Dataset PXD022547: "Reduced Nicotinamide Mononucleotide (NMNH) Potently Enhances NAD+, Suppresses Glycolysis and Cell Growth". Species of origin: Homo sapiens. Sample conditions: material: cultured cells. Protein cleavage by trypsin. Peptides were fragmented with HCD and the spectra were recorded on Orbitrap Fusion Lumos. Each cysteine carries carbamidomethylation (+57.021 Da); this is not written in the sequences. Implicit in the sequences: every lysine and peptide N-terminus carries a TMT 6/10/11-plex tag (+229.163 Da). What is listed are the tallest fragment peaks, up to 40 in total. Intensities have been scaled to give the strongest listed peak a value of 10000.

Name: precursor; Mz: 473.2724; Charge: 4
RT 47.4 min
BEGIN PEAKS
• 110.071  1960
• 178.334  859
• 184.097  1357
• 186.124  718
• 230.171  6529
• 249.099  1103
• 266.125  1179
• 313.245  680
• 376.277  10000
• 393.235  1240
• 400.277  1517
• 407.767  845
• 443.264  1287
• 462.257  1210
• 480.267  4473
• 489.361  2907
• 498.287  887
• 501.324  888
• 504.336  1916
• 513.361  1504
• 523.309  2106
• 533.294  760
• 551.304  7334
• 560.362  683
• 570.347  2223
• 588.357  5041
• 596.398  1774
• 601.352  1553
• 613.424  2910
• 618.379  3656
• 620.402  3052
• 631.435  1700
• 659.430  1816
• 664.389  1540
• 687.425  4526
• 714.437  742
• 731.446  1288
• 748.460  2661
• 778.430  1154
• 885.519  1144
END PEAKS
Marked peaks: immonium H (110.071), cleaved tag (230.171), internal QH (266.125), y1 (376.277), b1 (393.235), y5^2 (443.264), b2-18 (462.257), b2 (480.267), y2 (489.361), a3 (523.309), b3-18 (533.294), b3 (551.304), y3 (620.402), b4 (664.389), y4 (748.460), b5 (778.430), y5 (885.519)
Putative IDs:
- YSALNVQHQMLK [99%]
Chemical formula: C79[13C]8H142N20[15N]2O22S; Theoretical neutral mass: 1889.0599 Da; Share of listed intensity explained: 56%; Cleavages seen: 10 of 11; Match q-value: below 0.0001; Source protein: Golgi integral membrane protein 4 (GOLIM4, O00461); Position in protein: 111-122; Species: Homo sapiens; Residues the ladder does not order: V6-Q7